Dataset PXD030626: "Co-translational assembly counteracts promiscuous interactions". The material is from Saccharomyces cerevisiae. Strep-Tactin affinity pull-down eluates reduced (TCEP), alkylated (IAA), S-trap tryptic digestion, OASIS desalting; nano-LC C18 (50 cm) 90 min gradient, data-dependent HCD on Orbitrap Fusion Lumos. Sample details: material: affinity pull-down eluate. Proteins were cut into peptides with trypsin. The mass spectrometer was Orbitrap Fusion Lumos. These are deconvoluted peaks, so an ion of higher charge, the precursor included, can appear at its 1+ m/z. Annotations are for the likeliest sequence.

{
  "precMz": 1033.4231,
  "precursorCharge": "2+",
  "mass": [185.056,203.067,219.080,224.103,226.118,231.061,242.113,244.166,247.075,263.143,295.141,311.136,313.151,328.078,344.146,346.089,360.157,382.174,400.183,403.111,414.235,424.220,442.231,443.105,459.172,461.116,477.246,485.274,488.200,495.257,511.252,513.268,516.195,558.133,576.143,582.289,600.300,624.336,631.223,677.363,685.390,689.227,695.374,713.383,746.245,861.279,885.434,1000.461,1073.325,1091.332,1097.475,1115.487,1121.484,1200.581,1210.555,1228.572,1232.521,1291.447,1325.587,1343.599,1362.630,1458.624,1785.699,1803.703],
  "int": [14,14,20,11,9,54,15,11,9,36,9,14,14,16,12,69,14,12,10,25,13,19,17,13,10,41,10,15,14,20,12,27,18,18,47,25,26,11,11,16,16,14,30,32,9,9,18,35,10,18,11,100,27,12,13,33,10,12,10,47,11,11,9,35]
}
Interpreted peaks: 263.143 y2 +MI; 226.118 b3 +APG; 313.151 b4 +S; 400.183 b5 +S; 513.268 b6 +L; 600.300 b7 +S; 713.383 b8 +I; 885.434 b10 +GD; 1000.461 b11 +D; 1115.487 b12 +D; 1228.572 b13 +I; 1343.599 b14 +D; 1458.624 b15 +D; 1803.703 b18 +DDD; 360.157 y3-H2O; 295.141 b4-H2O; 382.174 b5-H2O; 495.257 b6-H2O; 582.289 b7-H2O; 695.374 b8-H2O; 1097.475 b12-H2O; 1210.555 b13-H2O; 1325.587 b14-H2O; 1785.699 b18-H2O; 485.274 a6; 685.390 a8; 1200.581 a13; 203.067 DD-CO internal; 219.080 DM-CO internal; 224.103 PGS-H2O internal; 231.061 DD internal; 242.113 PGS internal; 247.075 DM internal; 344.146 DDI internal; 346.089 DDD internal; 403.111 GDDD internal; 442.231 PGSSL internal; 459.172 DDDI internal; 461.116 DDDD internal
Proposed sequence: APGSSLSIGDDDIDDDDDMI (high)
Chemical formula: C82H128N20O40S
Calculated mass: 2064.8317 Da
Error: -0.0 ppm
Explained intensity: 71%
Cleavages seen: 13 of 19
Source protein: Golgi apparatus membrane protein TVP15 (TVP15, Q03860)
Residues: 124-143
Species: Saccharomyces cerevisiae
Measured neutral mass: 2064.832 Da
Order not fixed by the main ion series: A1-G3, G9-D10, M19-I20